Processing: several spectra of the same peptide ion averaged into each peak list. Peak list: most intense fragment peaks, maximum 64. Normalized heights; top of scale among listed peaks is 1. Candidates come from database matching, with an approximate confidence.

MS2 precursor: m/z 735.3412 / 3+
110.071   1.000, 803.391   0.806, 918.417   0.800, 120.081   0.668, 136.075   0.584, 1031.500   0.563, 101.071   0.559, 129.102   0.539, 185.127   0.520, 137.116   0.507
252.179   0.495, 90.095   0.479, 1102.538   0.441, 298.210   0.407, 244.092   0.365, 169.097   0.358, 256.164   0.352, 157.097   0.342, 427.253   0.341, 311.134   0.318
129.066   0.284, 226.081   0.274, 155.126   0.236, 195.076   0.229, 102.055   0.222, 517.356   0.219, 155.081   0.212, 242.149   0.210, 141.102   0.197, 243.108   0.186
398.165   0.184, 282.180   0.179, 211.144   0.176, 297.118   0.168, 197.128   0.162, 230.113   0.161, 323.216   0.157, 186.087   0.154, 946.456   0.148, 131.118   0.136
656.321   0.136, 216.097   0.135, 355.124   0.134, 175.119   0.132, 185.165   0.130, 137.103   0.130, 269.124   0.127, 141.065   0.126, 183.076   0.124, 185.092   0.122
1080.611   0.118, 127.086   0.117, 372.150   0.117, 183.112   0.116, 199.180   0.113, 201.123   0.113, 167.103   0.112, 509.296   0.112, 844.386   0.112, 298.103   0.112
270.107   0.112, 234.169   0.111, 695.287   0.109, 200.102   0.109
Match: SEQETRGANEAIDFNDELR[Label:13C(6)15N(4)]
Conf.: strong
Competing matches: none found
Chemical formula: C83[13C]6H140N24[15N]4O37
Intensity explained: 33%
Protein: Lysine--tRNA ligase, heat inducible (lysU, P0A8N5)
Location: 2-20
Taxon: Escherichia coli
Order not shown by the fragments: S1-E10, N15-D16
Labelled peaks: y1 (185.127), y2 (298.210), y3 (427.253), y5 (656.321), y6 (803.391), y7 (918.417), y8 (1031.500), y9 (1102.538), internal GAN (243.108), internal GANE (372.150), imm. Q (101.071), imm. E (102.055), imm. F (120.081)

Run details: Sample from Escherichia coli. Spectra were acquired by HCD fragmentation.